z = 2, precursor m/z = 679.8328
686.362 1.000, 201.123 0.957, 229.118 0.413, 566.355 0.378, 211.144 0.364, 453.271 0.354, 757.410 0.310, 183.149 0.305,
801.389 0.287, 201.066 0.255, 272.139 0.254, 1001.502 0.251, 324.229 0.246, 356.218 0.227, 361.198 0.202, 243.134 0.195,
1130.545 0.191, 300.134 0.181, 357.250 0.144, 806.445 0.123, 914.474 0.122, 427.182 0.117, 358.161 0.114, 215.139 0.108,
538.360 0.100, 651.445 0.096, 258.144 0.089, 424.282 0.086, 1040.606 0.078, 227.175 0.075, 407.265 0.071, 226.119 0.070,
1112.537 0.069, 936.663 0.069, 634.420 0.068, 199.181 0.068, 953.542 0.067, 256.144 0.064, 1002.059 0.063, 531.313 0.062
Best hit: DIESIDPVEWR (99%)
Modifications: none; Theoretical neutral mass: 1357.6514 Da; Error: -0.3 ppm; Matched intensity: 49%; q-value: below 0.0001; Organism: Chlorobaculum tepidum; Order not shown by the fragments: D1-I2, P7-E9, W10-R11
Identified fragments: a2 at 201.123; internal IE-CO at 215.139; b2 at 229.118; internal IE at 243.134; b3 at 358.161; y2 at 361.198; b4-H2O at 427.182; y5 at 686.362; y6 at 801.389; y7 at 914.474; y8 at 1001.502; y9-H2O at 1112.537; y9 at 1130.545

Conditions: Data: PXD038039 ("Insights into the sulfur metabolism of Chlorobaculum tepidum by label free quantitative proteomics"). The sample was taken from Chlorobaculum tepidum TLS. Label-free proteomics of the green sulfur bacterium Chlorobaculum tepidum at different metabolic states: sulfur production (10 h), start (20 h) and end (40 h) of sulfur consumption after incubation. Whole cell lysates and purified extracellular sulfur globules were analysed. Conditions of this sample: material: whole cell lysate; time: 40 hours post incubation. Digestion was done with trypsin. Tandem mass spectra were obtained by HCD.